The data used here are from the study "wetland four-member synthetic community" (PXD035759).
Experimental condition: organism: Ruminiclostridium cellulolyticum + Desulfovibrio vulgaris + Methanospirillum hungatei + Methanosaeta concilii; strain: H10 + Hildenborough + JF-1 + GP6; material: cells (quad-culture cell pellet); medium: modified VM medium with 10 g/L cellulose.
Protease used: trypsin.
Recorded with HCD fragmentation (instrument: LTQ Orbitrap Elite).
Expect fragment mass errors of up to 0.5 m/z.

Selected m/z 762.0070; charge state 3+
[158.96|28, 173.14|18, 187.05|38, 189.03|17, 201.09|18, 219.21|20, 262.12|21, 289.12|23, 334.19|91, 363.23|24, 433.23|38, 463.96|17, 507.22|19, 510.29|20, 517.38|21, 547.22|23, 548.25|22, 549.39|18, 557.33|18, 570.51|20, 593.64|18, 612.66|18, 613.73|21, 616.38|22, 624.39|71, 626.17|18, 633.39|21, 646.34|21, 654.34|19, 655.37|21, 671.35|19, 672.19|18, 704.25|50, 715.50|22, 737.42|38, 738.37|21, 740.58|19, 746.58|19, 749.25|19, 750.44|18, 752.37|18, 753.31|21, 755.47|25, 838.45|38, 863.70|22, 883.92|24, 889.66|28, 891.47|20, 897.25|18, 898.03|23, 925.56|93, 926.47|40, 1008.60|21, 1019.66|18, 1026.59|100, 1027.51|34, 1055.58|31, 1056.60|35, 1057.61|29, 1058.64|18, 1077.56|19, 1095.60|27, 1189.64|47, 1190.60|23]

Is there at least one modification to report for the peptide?
Yes, the peptide bears oxidation on M8.

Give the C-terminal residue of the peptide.
It is lysine (K).

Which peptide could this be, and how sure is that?
DAFVNNAM[Oxidation]DTYTSTLNFTDK
Match confidence: 99%
Competing matches: n/a

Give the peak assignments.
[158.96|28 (?), 173.14|18 (?), 187.05|38 (b2), 189.03|17 (?), 201.09|18 (?), 219.21|20 (?), 262.12|21 (y2), 289.12|23 (?), 334.19|91 (b3), 363.23|24 (y3), 433.23|38 (b4), 463.96|17 (?), 507.22|19 (?), 510.29|20 (y4), 517.38|21 (?), 547.22|23 (b5), 548.25|22 (?), 549.39|18 (?), 557.33|18 (?), 570.51|20 (?), 593.64|18 (?), 612.66|18 (?), 613.73|21 (?), 616.38|22 (?), 624.39|71 (y5), 626.17|18 (?), 633.39|21 (?), 646.34|21 (?), 654.34|19 (?), 655.37|21 (?), 671.35|19 (b12-H2O^2), 672.19|18 (?), 704.25|50 (?), 715.50|22 (?), 737.42|38 (y6), 738.37|21 (y6 isotope), 740.58|19 (?), 746.58|19 (?), 749.25|19 (?), 750.44|18 (?), 752.37|18 (?), 753.31|21 (?), 755.47|25 (?), 838.45|38 (y7), 863.70|22 (?), 883.92|24 (?), 889.66|28 (?), 891.47|20 (?), 897.25|18 (?), 898.03|23 (?), 925.56|93 (y8), 926.47|40 (?), 1008.60|21 (?), 1019.66|18 (?), 1026.59|100 (y9), 1027.51|34 (y9 isotope), 1055.58|31 (?), 1056.60|35 (?), 1057.61|29 (?), 1058.64|18 (?), 1077.56|19 (?), 1095.60|27 (b10), 1189.64|47 (y10), 1190.60|23 (y10 isotope)]

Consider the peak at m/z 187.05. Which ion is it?
m/z 187.05 is due to b2, that is, the first 2 residues (DA), charge 1+.

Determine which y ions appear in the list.
y2, y3, y4, y5, y6, y7, y8, y9 and y10.

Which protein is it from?
SLH domain-containing protein (Ccel_3398, B8I1Q1, Ruminiclostridium cellulolyticum), residues 627 to 646.